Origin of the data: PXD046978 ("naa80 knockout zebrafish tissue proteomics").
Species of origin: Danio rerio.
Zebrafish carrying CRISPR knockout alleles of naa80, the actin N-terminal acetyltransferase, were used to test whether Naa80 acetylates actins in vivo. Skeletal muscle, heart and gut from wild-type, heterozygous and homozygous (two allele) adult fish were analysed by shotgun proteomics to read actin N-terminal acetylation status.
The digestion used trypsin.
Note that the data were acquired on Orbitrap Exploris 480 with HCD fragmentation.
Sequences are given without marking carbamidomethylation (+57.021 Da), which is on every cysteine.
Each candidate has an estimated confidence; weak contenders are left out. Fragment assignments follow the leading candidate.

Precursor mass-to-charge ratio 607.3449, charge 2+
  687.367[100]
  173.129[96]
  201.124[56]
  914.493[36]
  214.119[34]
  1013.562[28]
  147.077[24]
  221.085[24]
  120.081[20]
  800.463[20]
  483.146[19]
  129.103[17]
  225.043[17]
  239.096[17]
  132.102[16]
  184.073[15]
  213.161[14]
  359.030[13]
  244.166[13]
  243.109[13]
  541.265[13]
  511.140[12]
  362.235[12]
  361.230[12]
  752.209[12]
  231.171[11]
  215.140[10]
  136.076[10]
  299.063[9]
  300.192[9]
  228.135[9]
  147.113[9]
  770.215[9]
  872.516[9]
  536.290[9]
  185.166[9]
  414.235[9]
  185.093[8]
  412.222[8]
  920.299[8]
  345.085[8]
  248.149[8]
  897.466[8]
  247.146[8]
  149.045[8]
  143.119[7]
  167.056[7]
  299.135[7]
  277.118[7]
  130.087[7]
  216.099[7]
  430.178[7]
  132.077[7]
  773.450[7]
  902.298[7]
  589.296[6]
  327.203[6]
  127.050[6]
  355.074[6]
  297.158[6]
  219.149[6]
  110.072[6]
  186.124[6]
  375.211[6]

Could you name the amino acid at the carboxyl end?
K (lysine).

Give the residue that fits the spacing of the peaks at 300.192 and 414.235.
They sit 114.043 apart, and that matches asparagine (N) (residue mass 114.043).

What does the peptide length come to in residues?
It has 11 residues.

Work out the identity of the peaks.
147.11 y1 | 687.37 y6 | 914.49 y8 | 1013.56 y9 | 201.12 b2 | 300.19 b3 | 414.24 b4 | 129.10 y1-H2O | 130.09 y1-NH3 | 897.47 y8-NH3 | 173.13 a2 | 299.14 int PSN | 327.20 int IVN | 412.22 int NLPS | 541.27 int PSNLE

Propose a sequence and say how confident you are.
1) SIVNLPSNLEK | 99%

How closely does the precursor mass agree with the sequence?
Theory gives m/z 607.3430; the error is then +3.2 ppm.

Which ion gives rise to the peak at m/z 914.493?
That peak, m/z 914.493, is y8: the last 8 residues (NLPSNLEK), charge 1+.